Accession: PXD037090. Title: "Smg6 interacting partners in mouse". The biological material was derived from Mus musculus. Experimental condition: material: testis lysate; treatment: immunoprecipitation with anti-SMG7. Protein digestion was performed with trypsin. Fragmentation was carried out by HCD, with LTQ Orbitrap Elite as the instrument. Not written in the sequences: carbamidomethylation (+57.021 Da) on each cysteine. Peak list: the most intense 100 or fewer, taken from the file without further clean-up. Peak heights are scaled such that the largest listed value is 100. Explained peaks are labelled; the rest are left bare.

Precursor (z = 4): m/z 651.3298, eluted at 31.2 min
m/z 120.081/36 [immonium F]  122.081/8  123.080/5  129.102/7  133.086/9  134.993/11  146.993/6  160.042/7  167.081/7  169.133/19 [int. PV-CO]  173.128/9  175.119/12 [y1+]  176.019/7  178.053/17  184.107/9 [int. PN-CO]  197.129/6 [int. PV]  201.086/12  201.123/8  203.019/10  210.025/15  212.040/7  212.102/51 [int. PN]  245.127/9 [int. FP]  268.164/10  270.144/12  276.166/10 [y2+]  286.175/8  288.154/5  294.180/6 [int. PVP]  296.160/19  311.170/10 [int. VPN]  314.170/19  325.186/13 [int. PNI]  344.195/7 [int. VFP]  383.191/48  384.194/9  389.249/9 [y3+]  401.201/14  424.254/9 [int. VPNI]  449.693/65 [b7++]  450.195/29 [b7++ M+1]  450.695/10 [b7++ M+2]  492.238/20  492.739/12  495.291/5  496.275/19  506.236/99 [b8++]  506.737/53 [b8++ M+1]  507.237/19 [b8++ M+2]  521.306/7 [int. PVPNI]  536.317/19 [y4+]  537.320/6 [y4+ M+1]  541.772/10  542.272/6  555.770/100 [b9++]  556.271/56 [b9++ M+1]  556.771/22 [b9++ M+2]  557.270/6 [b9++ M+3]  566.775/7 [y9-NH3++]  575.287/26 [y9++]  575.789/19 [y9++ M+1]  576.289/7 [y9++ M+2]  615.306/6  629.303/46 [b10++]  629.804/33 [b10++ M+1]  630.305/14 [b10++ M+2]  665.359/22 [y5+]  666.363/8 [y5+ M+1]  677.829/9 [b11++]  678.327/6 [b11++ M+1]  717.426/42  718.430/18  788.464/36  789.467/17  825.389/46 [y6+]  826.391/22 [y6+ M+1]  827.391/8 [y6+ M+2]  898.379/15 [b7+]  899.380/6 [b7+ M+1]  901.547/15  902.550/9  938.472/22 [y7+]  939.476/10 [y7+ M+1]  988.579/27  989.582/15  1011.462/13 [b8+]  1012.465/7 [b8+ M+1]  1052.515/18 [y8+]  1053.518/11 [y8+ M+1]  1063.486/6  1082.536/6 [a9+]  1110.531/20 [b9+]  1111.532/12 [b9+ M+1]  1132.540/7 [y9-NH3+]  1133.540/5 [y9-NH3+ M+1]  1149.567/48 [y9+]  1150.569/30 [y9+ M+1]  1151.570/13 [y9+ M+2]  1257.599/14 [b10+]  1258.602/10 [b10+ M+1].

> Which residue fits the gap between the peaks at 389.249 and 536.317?
Peak-to-peak difference 147.068; matches phenylalanine (F), residue mass 147.068.

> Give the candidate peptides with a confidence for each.
HDRTMEQIVFPVPNICEFLTR, 0.99

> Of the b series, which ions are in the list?
b7, b8, b9, b10 and b11.

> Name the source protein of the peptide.
Inositol 1,4,5-trisphosphate-gated calcium channel ITPR2 (Itpr2, Q9Z329), residues 2154 to 2174.

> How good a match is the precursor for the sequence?
Using the theoretical m/z of 651.3281, one obtains an error of +2.6 ppm.

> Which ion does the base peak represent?
Peak at m/z 555.770, assigned b9++: the first 9 residues (HDRTMEQIV), charge 2+.